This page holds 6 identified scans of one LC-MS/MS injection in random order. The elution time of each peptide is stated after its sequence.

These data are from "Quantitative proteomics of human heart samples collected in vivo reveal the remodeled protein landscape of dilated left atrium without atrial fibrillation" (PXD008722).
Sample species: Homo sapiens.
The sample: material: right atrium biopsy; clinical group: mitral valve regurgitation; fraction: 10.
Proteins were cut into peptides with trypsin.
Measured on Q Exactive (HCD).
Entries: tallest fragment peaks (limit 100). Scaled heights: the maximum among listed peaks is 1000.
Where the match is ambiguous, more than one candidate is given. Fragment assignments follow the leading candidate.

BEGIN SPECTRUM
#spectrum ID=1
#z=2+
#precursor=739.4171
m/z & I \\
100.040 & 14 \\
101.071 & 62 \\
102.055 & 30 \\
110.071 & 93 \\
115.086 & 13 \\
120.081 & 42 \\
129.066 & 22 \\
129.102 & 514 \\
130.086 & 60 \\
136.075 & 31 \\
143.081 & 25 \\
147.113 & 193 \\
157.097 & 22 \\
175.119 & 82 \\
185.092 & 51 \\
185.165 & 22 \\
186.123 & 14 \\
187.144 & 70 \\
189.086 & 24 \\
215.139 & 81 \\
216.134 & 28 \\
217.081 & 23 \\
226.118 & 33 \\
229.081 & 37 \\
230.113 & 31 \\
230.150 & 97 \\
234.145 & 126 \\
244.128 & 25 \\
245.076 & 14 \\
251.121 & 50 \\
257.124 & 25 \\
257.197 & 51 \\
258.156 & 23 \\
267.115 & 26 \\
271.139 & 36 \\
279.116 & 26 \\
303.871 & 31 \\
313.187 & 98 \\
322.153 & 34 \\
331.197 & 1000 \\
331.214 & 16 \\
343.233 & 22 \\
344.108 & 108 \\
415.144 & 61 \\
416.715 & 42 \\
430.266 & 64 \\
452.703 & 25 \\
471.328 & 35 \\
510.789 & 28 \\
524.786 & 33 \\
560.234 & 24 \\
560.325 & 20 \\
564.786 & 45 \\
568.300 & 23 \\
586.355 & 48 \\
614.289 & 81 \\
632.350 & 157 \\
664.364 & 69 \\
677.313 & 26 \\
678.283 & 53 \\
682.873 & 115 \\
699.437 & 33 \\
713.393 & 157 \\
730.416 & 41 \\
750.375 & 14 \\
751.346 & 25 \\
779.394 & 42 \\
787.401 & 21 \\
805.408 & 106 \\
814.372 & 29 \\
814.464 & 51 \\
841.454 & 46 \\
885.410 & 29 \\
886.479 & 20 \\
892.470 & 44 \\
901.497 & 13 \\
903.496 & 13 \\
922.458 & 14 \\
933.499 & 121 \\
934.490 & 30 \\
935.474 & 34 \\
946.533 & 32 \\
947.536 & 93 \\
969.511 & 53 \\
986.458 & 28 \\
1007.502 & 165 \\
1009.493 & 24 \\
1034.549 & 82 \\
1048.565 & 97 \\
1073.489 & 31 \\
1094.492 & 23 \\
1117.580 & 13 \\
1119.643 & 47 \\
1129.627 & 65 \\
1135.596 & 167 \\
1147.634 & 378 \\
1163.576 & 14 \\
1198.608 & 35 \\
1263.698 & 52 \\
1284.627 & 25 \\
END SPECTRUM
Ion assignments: 120.08 is imm. F, 129.10 is y1-H2O, 130.09 is y1-NH3, 147.11 is y1, 157.10 is int. PS-CO, 185.09 is int. PS, 187.14 is a2, 215.14 is b2, 216.13 is y2-H2O, 230.15 is int. TK, 234.15 is y2, 244.13 is int. KD, 257.20 is int. KK, 313.19 is y3-H2O, 331.20 is y3, 343.23 is b3, 430.27 is y4, 471.33 is b4, 524.79 is b9^2+, 568.30 is y10^2+, 586.36 is b5, 632.35 is y11^2+, 664.36 is y6, 682.87 is y12^2+, 699.44 is b6, 730.42 is p-H2O^2+, 779.39 is y7, 814.46 is b7, 892.47 is y8, 901.50 is b8, 1007.50 is y9, 1048.57 is b9, 1117.58 is y10-H2O, 1119.64 is a10, 1129.63 is b10-H2O, 1135.60 is y10, 1147.63 is b10, 1263.70 is y11
Putative peptide: ITKKDIDSFVPSK
Assignment confidence: 99%
Likely co-fragmented peptide: MFTQQQPQELAR (2+), giving 175.12 is y1, 279.12 is b2, 713.39 is y6, 841.45 is y7, 969.51 is y8, 1198.61 is y10
RT: 28.0 min

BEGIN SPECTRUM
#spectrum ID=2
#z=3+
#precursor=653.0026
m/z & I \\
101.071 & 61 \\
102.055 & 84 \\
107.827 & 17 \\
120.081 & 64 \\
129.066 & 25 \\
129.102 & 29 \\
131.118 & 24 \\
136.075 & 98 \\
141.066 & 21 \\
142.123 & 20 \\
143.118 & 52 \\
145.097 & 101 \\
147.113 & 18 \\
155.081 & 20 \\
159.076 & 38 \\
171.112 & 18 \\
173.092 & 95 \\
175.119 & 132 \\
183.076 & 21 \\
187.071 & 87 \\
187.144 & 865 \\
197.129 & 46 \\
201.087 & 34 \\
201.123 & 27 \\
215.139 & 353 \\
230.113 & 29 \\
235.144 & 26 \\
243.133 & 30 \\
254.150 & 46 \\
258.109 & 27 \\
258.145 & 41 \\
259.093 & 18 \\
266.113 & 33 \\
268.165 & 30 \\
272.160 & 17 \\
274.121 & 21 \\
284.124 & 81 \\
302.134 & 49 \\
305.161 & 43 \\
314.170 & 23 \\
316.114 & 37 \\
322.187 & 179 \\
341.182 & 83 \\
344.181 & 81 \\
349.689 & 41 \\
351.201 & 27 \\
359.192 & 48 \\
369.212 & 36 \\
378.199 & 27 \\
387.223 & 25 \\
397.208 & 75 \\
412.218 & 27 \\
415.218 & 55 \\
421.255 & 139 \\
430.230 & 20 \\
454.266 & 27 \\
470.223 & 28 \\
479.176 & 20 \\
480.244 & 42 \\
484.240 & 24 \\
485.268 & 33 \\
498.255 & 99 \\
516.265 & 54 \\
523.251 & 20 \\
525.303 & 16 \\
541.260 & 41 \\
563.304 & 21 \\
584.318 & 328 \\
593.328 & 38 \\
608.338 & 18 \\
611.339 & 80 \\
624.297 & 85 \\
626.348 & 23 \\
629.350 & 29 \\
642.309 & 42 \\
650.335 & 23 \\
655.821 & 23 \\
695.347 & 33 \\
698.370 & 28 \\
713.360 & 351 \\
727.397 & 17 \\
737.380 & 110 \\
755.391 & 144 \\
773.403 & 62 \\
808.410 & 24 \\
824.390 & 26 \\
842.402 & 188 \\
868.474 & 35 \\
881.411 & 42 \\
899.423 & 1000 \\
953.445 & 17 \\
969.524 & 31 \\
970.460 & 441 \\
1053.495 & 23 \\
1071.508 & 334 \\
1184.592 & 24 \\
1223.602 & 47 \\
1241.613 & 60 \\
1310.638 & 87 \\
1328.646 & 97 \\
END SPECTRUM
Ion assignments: 101.07 is int. AG-CO, 102.06 is imm. E, 120.08 is imm. F, 129.07 is int. AG, 136.08 is imm. Y, 143.12 is int. GL-CO, 145.10 is int. AT-CO, 155.08 is int. AT-H2O, 159.08 is int. GE-CO, 171.11 is int. GL, 173.09 is int. AT, 175.12 is y1, 183.08 is int. EA-H2O, 187.07 is int. GE, 187.14 is a2, 197.13 is b2-H2O, 201.09 is int. EA, 201.12 is int. IS, 215.14 is b2, 230.11 is int. TAG, 243.13 is int. LE, 254.15 is int. GLT-H2O, 258.11 is int. AGE, 258.15 is int. ISG, 259.09 is int. EE, 272.16 is int. GLT, 284.12 is int. EAT-H2O, 302.13 is int. EAT, 305.16 is y2-NH3, 314.17 is int. LEA, 316.11 is int. GEE, 322.19 is y2, 344.18 is b3, 359.19 is int. TISG, 387.22 is a4, 397.21 is b4-H2O, 415.22 is b4, 421.26 is y3, 479.18 is int. GEEY, 498.26 is b5-H2O, 516.27 is b5, 584.32 is y4, 611.34 is b6-H2O, 629.35 is b6, 655.82 is y12-H2O^2+, 695.35 is y5-H2O, 698.37 is b7-H2O, 713.36 is y5, 755.39 is b8-H2O, 773.40 is b8, 824.39 is y6-H2O, 842.40 is y6, 868.47 is b9-H2O, 881.41 is y7-H2O, 899.42 is y7, 969.52 is b10-H2O, 970.46 is y8, 1053.50 is y9-H2O, 1071.51 is y9, 1184.59 is y10, 1223.60 is y11-H2O, 1241.61 is y11, 1310.64 is y12-H2O, 1328.65 is y12
Putative peptide: TLEATISGLTAGEEYVFR
Assignment confidence: 99%
RT: 55.3 min

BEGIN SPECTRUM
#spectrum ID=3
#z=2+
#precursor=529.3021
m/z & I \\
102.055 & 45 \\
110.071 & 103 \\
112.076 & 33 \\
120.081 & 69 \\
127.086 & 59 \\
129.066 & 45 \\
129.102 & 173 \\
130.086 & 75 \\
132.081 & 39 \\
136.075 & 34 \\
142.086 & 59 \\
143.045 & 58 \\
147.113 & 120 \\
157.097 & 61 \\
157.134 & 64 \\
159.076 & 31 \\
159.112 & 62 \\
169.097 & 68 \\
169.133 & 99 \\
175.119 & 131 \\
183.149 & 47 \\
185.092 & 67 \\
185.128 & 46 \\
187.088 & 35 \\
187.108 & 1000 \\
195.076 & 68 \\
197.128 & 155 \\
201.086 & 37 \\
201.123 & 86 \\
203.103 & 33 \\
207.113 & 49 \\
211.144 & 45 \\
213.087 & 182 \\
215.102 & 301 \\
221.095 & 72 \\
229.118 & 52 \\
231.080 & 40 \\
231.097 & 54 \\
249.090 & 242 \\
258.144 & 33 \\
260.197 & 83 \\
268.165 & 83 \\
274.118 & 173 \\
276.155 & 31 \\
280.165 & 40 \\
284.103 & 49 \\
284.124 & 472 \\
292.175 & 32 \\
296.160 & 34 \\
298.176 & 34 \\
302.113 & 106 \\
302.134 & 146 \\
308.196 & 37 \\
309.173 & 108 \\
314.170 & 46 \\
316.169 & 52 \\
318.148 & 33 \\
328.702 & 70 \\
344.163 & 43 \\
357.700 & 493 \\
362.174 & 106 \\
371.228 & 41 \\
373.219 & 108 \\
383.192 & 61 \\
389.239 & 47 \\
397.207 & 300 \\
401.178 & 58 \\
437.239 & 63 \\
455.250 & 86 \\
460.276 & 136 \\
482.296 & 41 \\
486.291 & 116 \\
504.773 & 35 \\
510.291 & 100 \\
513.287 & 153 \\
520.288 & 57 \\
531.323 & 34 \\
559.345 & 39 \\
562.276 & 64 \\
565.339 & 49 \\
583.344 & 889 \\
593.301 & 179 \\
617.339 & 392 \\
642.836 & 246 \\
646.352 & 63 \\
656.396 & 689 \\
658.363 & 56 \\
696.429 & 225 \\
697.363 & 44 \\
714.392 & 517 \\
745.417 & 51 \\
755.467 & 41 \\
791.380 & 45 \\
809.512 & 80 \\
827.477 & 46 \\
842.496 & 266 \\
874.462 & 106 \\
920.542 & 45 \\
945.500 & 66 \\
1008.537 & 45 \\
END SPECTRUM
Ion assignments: 102.06 is imm. E, 129.10 is y1-H2O, 130.09 is y1-NH3, 147.11 is y1, 185.09 is b2-CH4SO, 221.10 is a2, 231.08 is b2-H2O, 249.09 is b2, 258.14 is y2-H2O, 276.16 is y2, 292.18 is y5^2+, 298.18 is b3-CH4SO, 344.16 is b3-H2O, 362.17 is b3, 371.23 is y3-H2O, 389.24 is y3, 486.29 is y4, 565.34 is y5-H2O, 583.34 is y5, 696.43 is y6, 809.51 is y7
Putative peptide: M(+15.99)TILPPLEK
Assignment confidence: 99%
RT: 36.9 min

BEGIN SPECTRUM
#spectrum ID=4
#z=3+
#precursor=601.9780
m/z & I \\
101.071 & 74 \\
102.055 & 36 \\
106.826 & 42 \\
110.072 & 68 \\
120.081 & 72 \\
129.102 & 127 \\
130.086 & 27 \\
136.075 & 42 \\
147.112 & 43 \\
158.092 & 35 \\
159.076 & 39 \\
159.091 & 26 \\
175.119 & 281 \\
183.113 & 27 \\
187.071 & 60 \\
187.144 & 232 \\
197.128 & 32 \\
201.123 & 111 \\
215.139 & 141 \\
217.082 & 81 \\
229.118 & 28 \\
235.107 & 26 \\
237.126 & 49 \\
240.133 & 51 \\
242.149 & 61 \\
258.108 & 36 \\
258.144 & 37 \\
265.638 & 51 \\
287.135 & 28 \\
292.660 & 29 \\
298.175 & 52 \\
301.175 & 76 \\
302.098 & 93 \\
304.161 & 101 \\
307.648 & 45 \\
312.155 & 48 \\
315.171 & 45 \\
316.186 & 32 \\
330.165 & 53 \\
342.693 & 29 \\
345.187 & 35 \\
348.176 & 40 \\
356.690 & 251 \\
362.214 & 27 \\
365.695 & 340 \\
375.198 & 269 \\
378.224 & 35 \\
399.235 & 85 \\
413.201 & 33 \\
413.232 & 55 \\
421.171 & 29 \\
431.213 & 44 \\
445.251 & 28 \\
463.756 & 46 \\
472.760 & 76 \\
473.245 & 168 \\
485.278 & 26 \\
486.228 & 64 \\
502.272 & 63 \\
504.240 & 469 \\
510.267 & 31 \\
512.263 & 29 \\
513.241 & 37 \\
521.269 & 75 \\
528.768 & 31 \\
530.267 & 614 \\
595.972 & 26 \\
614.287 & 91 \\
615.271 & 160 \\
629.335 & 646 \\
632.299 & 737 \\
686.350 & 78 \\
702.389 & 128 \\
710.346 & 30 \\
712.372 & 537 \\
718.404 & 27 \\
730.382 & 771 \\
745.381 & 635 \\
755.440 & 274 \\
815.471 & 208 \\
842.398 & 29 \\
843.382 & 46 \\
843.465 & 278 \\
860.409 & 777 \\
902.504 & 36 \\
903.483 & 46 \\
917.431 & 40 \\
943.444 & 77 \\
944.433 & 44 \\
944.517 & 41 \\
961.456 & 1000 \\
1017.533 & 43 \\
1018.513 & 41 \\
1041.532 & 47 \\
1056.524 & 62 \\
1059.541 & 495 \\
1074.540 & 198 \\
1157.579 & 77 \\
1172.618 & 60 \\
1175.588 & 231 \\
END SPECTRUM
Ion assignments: 101.07 is imm. Q, 102.06 is imm. E, 158.09 is y1-NH3, 175.12 is y1, 183.11 is int. VT-H2O, 187.14 is int. TL-CO, 197.13 is int. TL-H2O, 201.12 is int. VT, 215.14 is int. TL, 217.08 is int. TD, 229.12 is int. DL, 237.13 is b4^2+, 240.13 is int. GVT-H2O, 242.15 is int. LQ, 258.11 is int. QE, 258.14 is int. GVT, 265.64 is b5^2+, 287.14 is y2-NH3, 298.18 is int. TLT-H2O, 304.16 is y2, 307.65 is y5-H2O^2+, 312.16 is int. LTD-H2O, 315.17 is b6^2+, 316.19 is int. TLT, 330.17 is int. LTD, 345.19 is b3, 356.69 is b7-H2O^2+, 365.70 is b7^2+, 375.20 is y3, 413.23 is b8-H2O^2+, 431.21 is int. TLTD, 445.25 is a4, 463.76 is b9-H2O^2+, 472.76 is b9^2+, 473.25 is b4, 486.23 is y4-H2O, 502.27 is a5, 504.24 is y4, 513.24 is b5-NH3, 521.27 is b10-H2O^2+, 528.77 is y9-H2O^2+, 530.27 is b5, 595.97 is p-H2O^3+, 614.29 is y5-H2O, 615.27 is y5-NH3, 629.34 is b6, 632.30 is y5, 702.39 is a7, 712.37 is b7-H2O, 730.38 is b7, 745.38 is y6, 815.47 is a8, 842.40 is y7-H2O, 843.38 is y7-NH3, 843.47 is b8, 860.41 is y7, 943.44 is y8-H2O, 944.43 is y8-NH3, 944.52 is b9, 961.46 is y8, 1041.53 is b10-H2O, 1056.52 is y9-H2O, 1059.54 is b10, 1074.54 is y9, 1157.58 is y10-H2O, 1172.62 is b11, 1175.59 is y10
Putative peptide: RSTQGVTLTDLQEAER
Assignment confidence: 99%
RT: 31.1 min

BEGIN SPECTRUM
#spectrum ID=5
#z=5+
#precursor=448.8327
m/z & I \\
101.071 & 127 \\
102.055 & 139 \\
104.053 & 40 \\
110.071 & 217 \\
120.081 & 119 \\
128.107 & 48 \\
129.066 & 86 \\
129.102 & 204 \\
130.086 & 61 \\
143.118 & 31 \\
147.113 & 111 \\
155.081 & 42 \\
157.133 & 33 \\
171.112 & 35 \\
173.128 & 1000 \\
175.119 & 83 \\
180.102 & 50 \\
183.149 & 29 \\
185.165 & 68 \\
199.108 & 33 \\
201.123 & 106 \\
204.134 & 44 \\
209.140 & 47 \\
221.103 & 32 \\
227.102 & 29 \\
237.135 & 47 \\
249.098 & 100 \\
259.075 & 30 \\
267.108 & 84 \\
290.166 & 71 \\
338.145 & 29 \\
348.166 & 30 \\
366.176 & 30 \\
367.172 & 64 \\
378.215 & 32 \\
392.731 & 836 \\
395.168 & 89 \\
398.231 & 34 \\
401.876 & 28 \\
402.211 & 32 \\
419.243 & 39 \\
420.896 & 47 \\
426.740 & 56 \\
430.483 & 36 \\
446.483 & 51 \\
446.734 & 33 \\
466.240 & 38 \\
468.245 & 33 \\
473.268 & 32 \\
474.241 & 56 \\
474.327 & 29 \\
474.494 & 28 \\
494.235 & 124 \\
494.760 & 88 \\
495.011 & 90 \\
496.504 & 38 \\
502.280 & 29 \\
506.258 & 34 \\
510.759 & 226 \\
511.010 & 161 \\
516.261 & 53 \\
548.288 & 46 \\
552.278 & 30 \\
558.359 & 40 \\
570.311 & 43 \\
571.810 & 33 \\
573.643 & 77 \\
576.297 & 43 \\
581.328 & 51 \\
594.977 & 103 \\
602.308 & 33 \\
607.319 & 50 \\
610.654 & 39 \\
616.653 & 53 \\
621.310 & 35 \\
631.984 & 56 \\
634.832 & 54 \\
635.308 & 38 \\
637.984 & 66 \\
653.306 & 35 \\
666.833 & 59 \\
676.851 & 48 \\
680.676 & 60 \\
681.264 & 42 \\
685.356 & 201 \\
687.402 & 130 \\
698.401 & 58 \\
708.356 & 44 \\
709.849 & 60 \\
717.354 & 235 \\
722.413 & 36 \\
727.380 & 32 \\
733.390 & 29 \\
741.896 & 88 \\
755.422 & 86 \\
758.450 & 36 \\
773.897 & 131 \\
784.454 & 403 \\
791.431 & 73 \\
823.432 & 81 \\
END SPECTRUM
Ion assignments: 102.06 is imm. E, 104.05 is imm. M, 110.07 is imm. H, 129.10 is y1-H2O, 130.09 is y1-NH3, 147.11 is y1, 173.13 is a2, 201.12 is b2, 338.15 is int. AEH, 348.17 is int. EHV-H2O, 366.18 is int. EHV, 395.17 is int. GAEH, 401.88 is y9^3+, 402.21 is y9^3+ M+1, 473.27 is y7^2+, 570.31 is y9-CH4SO^2+, 594.98 is y14^3+, 602.31 is y9^2+, 634.83 is y10-CH4SO^2+, 637.98 is y15^3+, 666.83 is y10^2+, 680.68 is y17^3+, 685.36 is y11-CH4SO^2+, 708.36 is y11-H2O^2+, 717.35 is y11^2+, 741.90 is y12-CH4SO^2+, 773.90 is y12^2+, 791.43 is y13-CH4SO^2+, 823.43 is y13^2+
Putative peptide: SLGAEHVITEEELRRPEM(+15.99)K
Assignment confidence: 99%
RT: 27.6 min

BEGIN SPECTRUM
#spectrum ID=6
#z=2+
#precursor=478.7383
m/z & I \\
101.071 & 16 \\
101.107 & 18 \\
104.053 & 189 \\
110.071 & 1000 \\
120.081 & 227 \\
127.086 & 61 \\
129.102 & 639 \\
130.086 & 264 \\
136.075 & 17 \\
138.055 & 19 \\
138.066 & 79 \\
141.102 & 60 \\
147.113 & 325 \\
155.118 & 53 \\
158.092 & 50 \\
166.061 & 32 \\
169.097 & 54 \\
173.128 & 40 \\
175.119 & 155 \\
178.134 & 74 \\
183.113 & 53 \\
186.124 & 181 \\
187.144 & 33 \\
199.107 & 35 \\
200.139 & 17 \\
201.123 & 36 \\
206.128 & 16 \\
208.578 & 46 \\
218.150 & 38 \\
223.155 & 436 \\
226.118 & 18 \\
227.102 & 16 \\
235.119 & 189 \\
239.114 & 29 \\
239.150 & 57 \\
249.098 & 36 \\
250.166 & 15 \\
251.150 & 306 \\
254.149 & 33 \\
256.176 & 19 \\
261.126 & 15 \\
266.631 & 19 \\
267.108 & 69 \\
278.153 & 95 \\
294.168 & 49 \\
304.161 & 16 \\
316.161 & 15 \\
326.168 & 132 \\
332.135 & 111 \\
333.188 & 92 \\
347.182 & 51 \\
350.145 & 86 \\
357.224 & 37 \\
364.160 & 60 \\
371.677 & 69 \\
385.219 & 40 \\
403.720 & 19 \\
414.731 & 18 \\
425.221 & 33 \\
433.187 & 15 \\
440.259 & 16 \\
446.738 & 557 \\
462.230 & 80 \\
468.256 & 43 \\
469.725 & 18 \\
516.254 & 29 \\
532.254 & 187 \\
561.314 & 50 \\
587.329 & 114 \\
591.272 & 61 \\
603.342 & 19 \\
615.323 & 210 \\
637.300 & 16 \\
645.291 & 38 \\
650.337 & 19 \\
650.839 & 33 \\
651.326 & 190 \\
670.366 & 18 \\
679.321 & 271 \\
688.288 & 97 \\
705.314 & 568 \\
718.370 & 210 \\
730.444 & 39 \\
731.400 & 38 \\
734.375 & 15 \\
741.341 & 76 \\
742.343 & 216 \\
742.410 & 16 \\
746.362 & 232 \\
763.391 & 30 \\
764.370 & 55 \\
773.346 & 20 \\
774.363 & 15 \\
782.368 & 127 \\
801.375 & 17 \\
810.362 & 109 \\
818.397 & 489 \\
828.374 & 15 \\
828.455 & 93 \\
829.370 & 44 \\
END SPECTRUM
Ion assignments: 101.11 is imm. K, 104.05 is imm. M, 120.08 is imm. F, 129.10 is y1-H2O, 130.09 is y1-NH3, 147.11 is y1, 239.15 is b2-NH3, 256.18 is b2, 261.13 is y2-NH3, 266.63 is b4^2+, 278.15 is y2, 357.22 is a3, 385.22 is b3, 425.22 is y3, 446.74 is p-CH4SO^2+, 468.26 is b4-CH4SO, 532.25 is b4, 615.32 is b5-CH4SO, 637.30 is y5-CH4SO, 651.33 is a5, 679.32 is b5, 746.36 is b6-CH4SO, 782.37 is a6, 810.36 is b6
Putative peptide: VREM(+15.99)FMK
Assignment confidence: 98%
RT: 11.4 min